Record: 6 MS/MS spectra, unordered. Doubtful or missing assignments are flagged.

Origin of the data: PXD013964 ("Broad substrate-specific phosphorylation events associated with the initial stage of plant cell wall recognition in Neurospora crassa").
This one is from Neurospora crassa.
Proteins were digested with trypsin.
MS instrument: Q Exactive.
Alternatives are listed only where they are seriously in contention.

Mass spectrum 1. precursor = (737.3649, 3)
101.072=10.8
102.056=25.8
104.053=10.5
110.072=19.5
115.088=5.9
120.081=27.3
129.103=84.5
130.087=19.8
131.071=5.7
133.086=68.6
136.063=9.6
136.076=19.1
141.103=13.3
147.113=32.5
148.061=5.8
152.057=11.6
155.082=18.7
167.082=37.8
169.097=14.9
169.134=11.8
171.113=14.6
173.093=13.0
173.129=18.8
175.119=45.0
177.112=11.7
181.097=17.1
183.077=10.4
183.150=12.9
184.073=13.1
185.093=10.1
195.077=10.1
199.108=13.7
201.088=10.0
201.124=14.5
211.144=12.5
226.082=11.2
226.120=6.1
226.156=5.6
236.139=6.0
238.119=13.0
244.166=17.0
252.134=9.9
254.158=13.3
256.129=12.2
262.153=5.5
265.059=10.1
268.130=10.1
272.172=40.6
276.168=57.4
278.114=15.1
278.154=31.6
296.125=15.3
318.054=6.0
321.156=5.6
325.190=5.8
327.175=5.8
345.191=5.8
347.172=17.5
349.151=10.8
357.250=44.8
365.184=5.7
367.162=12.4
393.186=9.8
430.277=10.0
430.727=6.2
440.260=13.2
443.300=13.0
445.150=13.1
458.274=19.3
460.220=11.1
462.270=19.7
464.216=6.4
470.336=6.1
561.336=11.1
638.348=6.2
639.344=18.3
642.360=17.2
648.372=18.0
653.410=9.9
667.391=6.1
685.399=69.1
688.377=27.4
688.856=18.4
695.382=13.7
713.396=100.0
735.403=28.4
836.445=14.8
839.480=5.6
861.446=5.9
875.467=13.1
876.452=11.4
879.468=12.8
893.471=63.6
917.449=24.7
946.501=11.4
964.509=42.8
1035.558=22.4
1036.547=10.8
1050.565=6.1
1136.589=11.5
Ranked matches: {"RTSLPSAPS[Phospho]PTAAGTSSVSLSR": "confident"}
Cleavages seen: 15 of 21 | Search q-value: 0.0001 | Residues the ladder does not order: R1-S3, P5-S6, P8-P10, S19-L20
Marked peaks:
* 175.119 = y1
* 262.153 = y2
* 462.270 = y4
* 561.336 = y5
* 648.372 = y6
* 735.403 = y7
* 836.445 = y8
* 893.471 = y9
* 964.509 = y10
* 1035.558 = y11
* 1136.589 = y12
* 345.191 = b3
* 458.274 = b4
* 642.360 = b6
* 713.396 = b7
* 875.467 = y9-H2O
* 876.452 = y9-NH3
* 946.501 = y10-H2O
* 327.175 = b3-H2O
* 440.260 = b4-H2O
* 695.382 = b7-H2O
* 879.468 = b9-H3PO4
* 430.277 = a4
* 685.399 = a7
* 238.119 = internal-PSA-H2O
* 256.129 = internal-PSA

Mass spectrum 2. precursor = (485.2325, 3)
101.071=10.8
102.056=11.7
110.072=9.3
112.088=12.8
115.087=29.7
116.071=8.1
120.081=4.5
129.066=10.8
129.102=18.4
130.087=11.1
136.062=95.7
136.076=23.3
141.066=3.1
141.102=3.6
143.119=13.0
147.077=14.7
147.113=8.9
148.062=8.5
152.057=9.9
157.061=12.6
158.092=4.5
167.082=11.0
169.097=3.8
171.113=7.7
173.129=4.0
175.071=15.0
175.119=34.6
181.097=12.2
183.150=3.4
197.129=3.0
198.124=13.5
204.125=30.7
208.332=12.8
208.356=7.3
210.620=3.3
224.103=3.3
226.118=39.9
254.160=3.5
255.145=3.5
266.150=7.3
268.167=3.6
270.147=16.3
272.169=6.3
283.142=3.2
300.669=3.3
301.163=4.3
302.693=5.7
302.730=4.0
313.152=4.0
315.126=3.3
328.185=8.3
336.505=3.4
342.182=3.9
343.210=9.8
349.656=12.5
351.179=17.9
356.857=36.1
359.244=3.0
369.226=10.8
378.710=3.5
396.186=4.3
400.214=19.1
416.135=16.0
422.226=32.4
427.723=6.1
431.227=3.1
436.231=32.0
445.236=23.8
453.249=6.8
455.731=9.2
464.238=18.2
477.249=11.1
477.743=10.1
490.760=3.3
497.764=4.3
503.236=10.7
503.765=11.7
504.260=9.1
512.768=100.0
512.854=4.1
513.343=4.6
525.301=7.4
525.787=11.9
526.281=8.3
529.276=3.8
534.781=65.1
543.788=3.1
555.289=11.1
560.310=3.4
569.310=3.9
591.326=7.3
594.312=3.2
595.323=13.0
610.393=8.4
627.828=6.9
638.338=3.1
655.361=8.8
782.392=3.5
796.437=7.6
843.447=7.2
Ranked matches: {"SSLPQSTPGRT[Phospho]SR": "fairly confident"}
Cleavages seen: 2 of 12 | Residues the ladder does not order: L3-S12
Marked peaks:
* 175.119 = y1
* 175.071 = b2
* 158.092 = y1-NH3
* 655.361 = y6-H3PO4
* 328.185 = y6-H3PO4++
* 378.710 = y7-H3PO4++
* 843.447 = y8-H3PO4
* 422.226 = y8-H3PO4++
* 534.781 = y10-H3PO4++
* 591.326 = y11-H3PO4++
* 157.061 = b2-H2O
* 270.147 = b3-H2O
* 147.077 = a2
* 101.071 = imm. Q
* 112.088 = imm. R-NH3

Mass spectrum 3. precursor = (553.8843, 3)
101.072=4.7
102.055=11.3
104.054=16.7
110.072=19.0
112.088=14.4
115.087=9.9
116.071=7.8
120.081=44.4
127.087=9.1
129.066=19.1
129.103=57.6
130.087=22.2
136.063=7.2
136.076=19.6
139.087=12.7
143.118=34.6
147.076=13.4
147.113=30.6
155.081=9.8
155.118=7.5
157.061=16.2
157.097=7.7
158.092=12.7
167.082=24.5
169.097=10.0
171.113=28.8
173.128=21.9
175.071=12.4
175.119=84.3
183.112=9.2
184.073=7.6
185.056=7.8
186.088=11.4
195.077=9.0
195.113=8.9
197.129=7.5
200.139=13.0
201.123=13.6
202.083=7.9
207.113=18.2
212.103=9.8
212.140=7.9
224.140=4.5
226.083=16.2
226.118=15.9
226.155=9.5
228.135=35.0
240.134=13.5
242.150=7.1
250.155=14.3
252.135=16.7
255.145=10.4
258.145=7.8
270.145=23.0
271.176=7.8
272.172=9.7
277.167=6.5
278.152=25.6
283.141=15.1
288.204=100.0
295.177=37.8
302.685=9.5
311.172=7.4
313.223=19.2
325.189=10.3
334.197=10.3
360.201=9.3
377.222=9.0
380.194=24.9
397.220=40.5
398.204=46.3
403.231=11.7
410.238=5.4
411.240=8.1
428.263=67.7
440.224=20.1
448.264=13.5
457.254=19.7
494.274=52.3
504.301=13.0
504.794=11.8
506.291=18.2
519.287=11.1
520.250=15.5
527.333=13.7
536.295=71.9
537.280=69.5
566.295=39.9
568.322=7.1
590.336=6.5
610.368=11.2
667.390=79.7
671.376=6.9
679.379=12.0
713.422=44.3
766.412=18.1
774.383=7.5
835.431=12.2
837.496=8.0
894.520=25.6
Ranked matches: {"LSSFAS[Phospho]DDS[Phospho]AAAVMK": "tentative", "LSS[Phospho]FASDDS[Phospho]AAAVMK": "doubtful", "LSS[Phospho]FAS[Phospho]DDSAAAVMK": "doubtful"}
The peaks do not settle the modification site.
Marked peaks for the leading candidate:
* 147.113 = y1
* 278.152 = y2
* 377.222 = y3
* 448.264 = y4
* 519.287 = y5
* 590.336 = y6
* 201.123 = b2
* 129.103 = y1-H2O
* 130.087 = y1-NH3
* 360.201 = y3-NH3
* 774.383 = y8-H3PO4
* 183.112 = b2-H2O
* 270.145 = b3-H2O
* 173.128 = a2
* 104.054 = imm. M
* 120.081 = imm. F

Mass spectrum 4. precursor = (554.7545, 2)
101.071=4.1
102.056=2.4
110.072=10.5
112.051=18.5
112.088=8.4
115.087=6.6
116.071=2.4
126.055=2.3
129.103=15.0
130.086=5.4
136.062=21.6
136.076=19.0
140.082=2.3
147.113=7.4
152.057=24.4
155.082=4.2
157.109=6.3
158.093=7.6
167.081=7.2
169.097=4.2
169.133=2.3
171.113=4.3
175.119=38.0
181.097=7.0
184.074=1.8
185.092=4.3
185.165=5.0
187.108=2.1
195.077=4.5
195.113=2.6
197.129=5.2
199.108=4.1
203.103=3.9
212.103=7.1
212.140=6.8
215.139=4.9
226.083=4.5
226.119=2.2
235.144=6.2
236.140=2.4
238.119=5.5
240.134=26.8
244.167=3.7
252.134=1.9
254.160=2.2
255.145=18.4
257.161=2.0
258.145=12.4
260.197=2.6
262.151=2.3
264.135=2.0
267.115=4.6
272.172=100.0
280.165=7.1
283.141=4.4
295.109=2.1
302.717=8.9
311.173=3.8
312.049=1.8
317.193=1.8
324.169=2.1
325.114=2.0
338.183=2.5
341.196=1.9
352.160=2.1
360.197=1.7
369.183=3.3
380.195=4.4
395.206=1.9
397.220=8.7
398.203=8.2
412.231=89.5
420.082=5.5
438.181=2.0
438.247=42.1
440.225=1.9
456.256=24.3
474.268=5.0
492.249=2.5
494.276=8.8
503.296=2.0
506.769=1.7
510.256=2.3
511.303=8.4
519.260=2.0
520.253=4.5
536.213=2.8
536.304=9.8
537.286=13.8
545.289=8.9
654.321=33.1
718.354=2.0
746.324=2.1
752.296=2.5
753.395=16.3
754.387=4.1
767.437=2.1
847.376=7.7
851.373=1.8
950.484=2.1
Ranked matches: {"GSIVS[Phospho]EPSPR": "leaning", "GSIVSEPS[Phospho]PR": "doubtful"}
The peaks do not settle the modification site.
Marked peaks for the leading candidate:
* 175.119 = y1
* 272.172 = y2
* 456.256 = y4
* 752.296 = y6
* 851.373 = y7
* 258.145 = b3
* 157.109 = y1-H2O
* 158.093 = y1-NH3
* 254.160 = y2-H2O
* 255.145 = y2-NH3
* 341.196 = y3-H2O
* 438.247 = y4-H2O
* 654.321 = y6-H3PO4
* 753.395 = y7-H3PO4
* 240.134 = b3-H2O
* 102.056 = imm. E
* 112.088 = imm. R-NH3

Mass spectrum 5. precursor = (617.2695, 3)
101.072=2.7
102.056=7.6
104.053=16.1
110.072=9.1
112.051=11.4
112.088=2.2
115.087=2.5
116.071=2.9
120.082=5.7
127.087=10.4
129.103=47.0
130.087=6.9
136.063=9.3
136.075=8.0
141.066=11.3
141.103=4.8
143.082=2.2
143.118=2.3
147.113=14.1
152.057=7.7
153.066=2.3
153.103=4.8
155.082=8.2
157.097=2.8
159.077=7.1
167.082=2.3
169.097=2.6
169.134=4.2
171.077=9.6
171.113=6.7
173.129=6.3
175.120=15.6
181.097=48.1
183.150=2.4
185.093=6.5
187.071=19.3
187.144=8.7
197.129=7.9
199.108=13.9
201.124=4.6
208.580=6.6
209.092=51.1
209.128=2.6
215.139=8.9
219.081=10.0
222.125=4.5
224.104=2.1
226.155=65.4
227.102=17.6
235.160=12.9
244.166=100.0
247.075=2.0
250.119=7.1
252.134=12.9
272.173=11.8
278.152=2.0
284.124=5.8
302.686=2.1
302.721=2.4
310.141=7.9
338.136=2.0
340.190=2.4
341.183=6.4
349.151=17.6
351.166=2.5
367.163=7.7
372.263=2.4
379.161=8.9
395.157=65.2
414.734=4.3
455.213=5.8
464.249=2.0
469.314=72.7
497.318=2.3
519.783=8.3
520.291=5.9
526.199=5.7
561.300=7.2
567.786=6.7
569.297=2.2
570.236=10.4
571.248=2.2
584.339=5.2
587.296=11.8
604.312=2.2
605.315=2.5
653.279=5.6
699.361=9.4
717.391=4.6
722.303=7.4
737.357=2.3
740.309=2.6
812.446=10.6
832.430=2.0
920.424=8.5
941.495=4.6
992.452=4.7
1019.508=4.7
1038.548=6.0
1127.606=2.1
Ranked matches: {"EPADMST[Phospho]PELDDPKPK": "fairly confident", "EPADMS[Phospho]TPELDDPKPK": "doubtful"}
The peaks do not settle the modification site.
Cleavages seen: 10 of 15 | Residues the ladder does not order: E1-P2, A3-T7
Marked peaks for the leading candidate:
* 147.113 = y1
* 244.166 = y2
* 372.263 = y3
* 469.314 = y4
* 235.160 = y4++
* 584.339 = y5
* 699.361 = y6
* 812.446 = y7
* 941.495 = y8
* 1038.548 = y9
* 519.783 = y9++
* 227.102 = b2
* 129.103 = y1-H2O
* 130.087 = y1-NH3
* 226.155 = y2-H2O
* 341.183 = y6-H2O++
* 561.300 = y10-H3PO4++
* 209.092 = b2-H2O
* 395.157 = b4-H2O
* 526.199 = b5-H2O
* 102.056 = a1
* 199.108 = a2
* 141.103 = internal-PA-CO
* 159.077 = internal-AD-CO
* 169.097 = internal-PA
* 187.071 = internal-AD
* 219.081 = internal-MS
* 247.075 = internal-DM
* 284.124 = internal-PAD
* 340.190 = internal-PEL
* 455.213 = internal-PELD
* 104.053 = imm. M

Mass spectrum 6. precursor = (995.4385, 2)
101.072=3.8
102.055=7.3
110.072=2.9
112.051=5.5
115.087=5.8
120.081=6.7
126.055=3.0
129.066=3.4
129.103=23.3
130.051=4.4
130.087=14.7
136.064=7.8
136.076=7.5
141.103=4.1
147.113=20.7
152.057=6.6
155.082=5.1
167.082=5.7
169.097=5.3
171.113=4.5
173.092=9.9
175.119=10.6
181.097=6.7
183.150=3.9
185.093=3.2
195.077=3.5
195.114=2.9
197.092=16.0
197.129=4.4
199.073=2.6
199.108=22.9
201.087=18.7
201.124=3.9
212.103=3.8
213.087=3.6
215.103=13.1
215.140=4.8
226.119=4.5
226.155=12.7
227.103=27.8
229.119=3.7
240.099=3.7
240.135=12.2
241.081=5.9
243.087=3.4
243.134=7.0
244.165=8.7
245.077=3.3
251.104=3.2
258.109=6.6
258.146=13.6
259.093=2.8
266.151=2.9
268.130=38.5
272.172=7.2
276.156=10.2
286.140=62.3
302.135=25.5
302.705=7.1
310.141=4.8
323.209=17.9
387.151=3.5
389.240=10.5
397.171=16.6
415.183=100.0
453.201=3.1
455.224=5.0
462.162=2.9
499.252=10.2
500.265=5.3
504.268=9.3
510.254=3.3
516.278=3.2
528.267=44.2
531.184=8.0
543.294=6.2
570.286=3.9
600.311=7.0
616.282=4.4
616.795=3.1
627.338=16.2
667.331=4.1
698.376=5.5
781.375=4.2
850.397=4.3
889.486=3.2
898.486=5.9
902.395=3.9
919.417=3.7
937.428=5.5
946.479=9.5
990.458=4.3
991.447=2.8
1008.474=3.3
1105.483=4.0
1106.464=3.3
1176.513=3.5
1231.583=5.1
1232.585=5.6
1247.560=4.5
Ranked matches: {"[Acetyl]-ATAEIVAADASS[Phospho]NYDLEK": "leaning", "[Acetyl]-ATAEIVAADAS[Phospho]SNYDLEK": "doubtful"}
The peaks do not settle the modification site.
Marked peaks for the leading candidate:
* 147.113 = y1
* 276.156 = y2
* 389.240 = y3
* 504.268 = y4
* 667.331 = y5
* 781.375 = y6
* 215.103 = b2
* 286.140 = b3
* 415.183 = b4
* 528.267 = b5
* 627.338 = b6
* 698.376 = b7
* 129.103 = y1-H2O
* 130.087 = y1-NH3
* 850.397 = y7-H3PO4
* 937.428 = y8-H3PO4
* 1008.474 = y9-H3PO4
* 197.092 = b2-H2O
* 268.130 = b3-H2O
* 397.171 = b4-H2O
* 510.254 = b5-H2O
* 258.146 = a3
* 155.082 = internal-TA-H2O
* 171.113 = internal-VA
* 173.092 = internal-TA
* 201.087 = internal-AE
* 201.124 = internal-DL-CO
* 215.140 = internal-EI-CO
* 229.119 = internal-DL
* 243.134 = internal-EI
* 258.109 = internal-AAD
* 302.135 = internal-TAE
* 102.055 = imm. E
* 136.076 = imm. Y